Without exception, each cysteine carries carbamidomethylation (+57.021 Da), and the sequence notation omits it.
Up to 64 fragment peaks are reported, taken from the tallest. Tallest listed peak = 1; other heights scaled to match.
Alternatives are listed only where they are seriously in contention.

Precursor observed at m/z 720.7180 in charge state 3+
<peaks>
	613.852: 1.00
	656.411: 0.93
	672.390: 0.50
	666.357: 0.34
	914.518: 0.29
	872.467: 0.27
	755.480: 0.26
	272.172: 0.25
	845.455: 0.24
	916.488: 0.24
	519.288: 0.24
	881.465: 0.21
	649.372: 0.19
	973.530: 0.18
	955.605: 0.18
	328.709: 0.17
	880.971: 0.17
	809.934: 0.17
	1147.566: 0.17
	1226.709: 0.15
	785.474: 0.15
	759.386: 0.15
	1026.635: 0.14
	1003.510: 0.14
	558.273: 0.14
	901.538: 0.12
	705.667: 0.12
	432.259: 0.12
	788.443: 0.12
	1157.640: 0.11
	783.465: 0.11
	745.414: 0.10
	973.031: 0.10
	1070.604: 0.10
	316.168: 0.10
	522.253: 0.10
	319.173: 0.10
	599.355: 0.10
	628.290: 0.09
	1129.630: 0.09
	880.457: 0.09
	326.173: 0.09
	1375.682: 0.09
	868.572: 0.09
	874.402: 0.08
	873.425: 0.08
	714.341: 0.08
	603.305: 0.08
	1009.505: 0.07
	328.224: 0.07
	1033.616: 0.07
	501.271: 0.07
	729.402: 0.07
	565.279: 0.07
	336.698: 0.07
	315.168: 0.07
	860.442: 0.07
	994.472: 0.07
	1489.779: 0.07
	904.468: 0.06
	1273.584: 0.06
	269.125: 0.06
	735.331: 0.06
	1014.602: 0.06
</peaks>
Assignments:
mz,ion
336.70,y6++
565.28,b10-H2O++
599.36,b5
672.39,y6
759.39,b6
785.47,y7
872.47,b7
881.47,y16++
914.52,y8
1003.51,b8
1070.60,y10
1147.57,b10
1157.64,y11
1375.68,b12
Matches:
* RIESLCLMSGVELPMVAVR (99%)
Elemental formula: C92H162N26O27S3
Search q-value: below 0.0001
Source protein: Type II/IV secretion system ATPase, TadA family (MXAN_0759, Q1DE98)
Residues: 305-323
Taxon: Myxococcus xanthus
Measured neutral mass: 2159.132 Da
Order not fixed by the main ion series: R1-E3, S4-L5, P14-R19
Probable second peptide in the scan: NTVFNAQAQSAASLVPSLLAR [z=3] - b3 315.17, y6 656.41, y7 755.48, y9 955.61, y10 1026.64

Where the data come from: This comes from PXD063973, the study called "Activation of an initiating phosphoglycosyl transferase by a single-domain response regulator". organism=Myxococcus xanthus DK 1622. Recorded for this sample: strain: DK1622 background; material: cells. Digest: trypsin. MS/MS on Orbitrap Exploris 480, fragmentation by HCD.